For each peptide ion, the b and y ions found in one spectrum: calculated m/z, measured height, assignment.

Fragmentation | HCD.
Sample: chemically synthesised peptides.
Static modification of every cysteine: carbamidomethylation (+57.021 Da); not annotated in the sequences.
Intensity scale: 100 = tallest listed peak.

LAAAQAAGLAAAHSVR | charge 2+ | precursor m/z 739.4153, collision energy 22
• 175.12 → 18 = y1;
• 185.13 → 11 = b2;
• 256.17 → 22 = b3;
• 274.19 → 8 = y2;
• 327.20 → 28 = b4;
• 361.22 → 26 = y3;
• 455.26 → 32 = b5;
• 498.28 → 38 = y4;
• 526.30 → 44 = b6;
• 569.32 → 33 = y5;
• 576.32 → 21 = y12++;
• 597.34 → 41 = b7;
• 611.84 → 39 = y13++;
• 640.35 → 48 = y6;
• 647.35 → 56 = y14++;
• 654.36 → 15 = b8;
• 682.87 → 12 = y15++;
• 711.39 → 70 = y7;
• 767.44 → 32 = b9;
• 824.47 → 18 = y8;
• 838.48 → 21 = b10;
• 881.50 → 100 = y9;
• 909.52 → 15 = b11;
• 952.53 → 81 = y10;
• 980.55 → 12 = b12;
• 1023.57 → 69 = y11;
• 1117.61 → 18 = b13;
• 1151.63 → 29 = y12;
• 1204.64 → 4 = b14;
• 1222.67 → 7 = y13;
• 1303.71 → 11 = b15

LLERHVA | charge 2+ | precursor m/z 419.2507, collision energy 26
• 189.12 → 15 = y2;
• 227.18 → 17 = b2;
• 306.17 → 3 = y5++;
• 325.19 → 38 = b5++;
• 326.18 → 5 = y3;
• 362.71 → 35 = y6++;
• 374.73 → 37 = b6++;
• 482.28 → 11 = y4;
• 512.32 → 9 = b4;
• 611.33 → 100 = y5;
• 649.38 → 92 = b5;
• 724.41 → 53 = y6

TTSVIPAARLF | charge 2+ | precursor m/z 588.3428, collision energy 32
• 203.10 → 8 = b2;
• 290.13 → 4 = b3;
• 337.70 → 6 = y6++;
• 389.20 → 8 = b4;
• 502.29 → 1 = b5;
• 506.31 → 1 = y4;
• 577.35 → 2 = y5;
• 674.40 → 100 = y6;
• 787.48 → 22 = y7;
• 886.55 → 6 = y8;
• 973.58 → 19 = y9

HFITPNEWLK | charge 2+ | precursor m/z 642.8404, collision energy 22
• 147.11 → 7 = y1;
• 260.20 → 8 = y2;
• 285.13 → 80 = b2;
• 398.22 → 18 = b3;
• 446.28 → 6 = y3;
• 499.27 → 10 = b4;
• 513.25 → 3 = b8++;
• 569.79 → 3 = b9++;
• 574.31 → 6 = y9++;
• 786.41 → 21 = y6;
• 839.40 → 12 = b7;
• 887.46 → 33 = y7;
• 1000.55 → 100 = y8;
• 1025.48 → 11 = b8;
• 1138.57 → 13 = b9;
• 1147.61 → 45 = y9

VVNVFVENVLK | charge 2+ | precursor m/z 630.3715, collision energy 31
• 147.11 → 5 = y1;
• 199.14 → 46 = b2;
• 260.20 → 7 = y2;
• 313.19 → 80 = b3;
• 359.27 → 4 = y3;
• 412.26 → 14 = b4;
• 424.75 → 1 = y7++;
• 473.31 → 12 = y4;
• 559.32 → 3 = b5;
• 602.35 → 20 = y5;
• 701.42 → 35 = y6;
• 848.49 → 100 = y7;
• 947.56 → 21 = y8;
• 1061.60 → 61 = y9;
• 1160.67 → 4 = y10

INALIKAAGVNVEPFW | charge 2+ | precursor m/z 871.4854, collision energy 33
• 205.10 → 30 = y1;
• 228.13 → 20 = b2;
• 299.17 → 53 = b3;
• 352.17 → 72 = y2;
• 412.26 → 44 = b4;
• 449.22 → 100 = y3;
• 525.34 → 14 = b5;
• 533.32 → 8 = b11++;
• 578.26 → 6 = y4;
• 582.86 → 4 = b12++;
• 653.43 → 5 = b6;
• 724.47 → 15 = b7;
• 795.51 → 11 = b8;
• 852.53 → 5 = b9;
• 951.60 → 9 = b10;
• 1065.64 → 11 = b11;
• 1164.71 → 6 = b12;
• 1217.63 → 2 = y11;
• 1293.75 → 17 = b13;
• 1330.72 → 2 = y12

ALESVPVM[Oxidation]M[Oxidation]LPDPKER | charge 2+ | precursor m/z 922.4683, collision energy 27
• 175.12 → 5 = y1;
• 185.13 → 12 = b2;
• 304.16 → 2 = y2;
• 314.17 → 8 = b3;
• 401.20 → 12 = b4;
• 500.27 → 7 = b5;
• 529.31 → 69 = y4;
• 574.78 → 4 = y9++;
• 624.31 → 2 = y10++;
• 644.34 → 1 = y5;
• 672.84 → 89 = y11++;
• 722.37 → 9 = y12++;
• 741.39 → 21 = y6;
• 765.89 → 8 = y13++;
• 830.41 → 8 = y14++;
• 843.43 → 1 = b8;
• 854.47 → 6 = y7;
• 886.95 → 1 = y15++;
• 1001.51 → 6 = y8;
• 1103.55 → 3 = b10;
• 1148.54 → 4 = y9;
• 1247.61 → 3 = y10;
• 1315.63 → 10 = b12;
• 1344.67 → 100 = y11;
• 1443.73 → 3 = y12;
• 1530.77 → 2 = y13;
• 1669.82 → 1 = b15

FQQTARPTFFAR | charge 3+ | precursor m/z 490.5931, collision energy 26
• 175.12 → 2 = y1;
• 276.13 → 13 = b2;
• 393.22 → 2 = y3;
• 404.19 → 1 = b3;
• 447.75 → 2 = y7++;
• 483.27 → 5 = y8++;
• 533.79 → 22 = y9++;
• 597.82 → 100 = y10++;
• 661.85 → 20 = y11++;
• 738.39 → 3 = y6

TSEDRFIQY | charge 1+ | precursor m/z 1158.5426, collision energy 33
• 189.09 → 2 = b2;
• 310.14 → 7 = y2;
• 318.13 → 2 = b3;
• 433.16 → 9 = b4;
• 589.26 → 41 = b5;
• 726.39 → 100 = y5;
• 736.33 → 16 = b6;
• 841.42 → 68 = y6;
• 849.41 → 14 = b7;
• 970.46 → 2 = y7;
• 977.47 → 31 = b8;
• 1057.49 → 2 = y8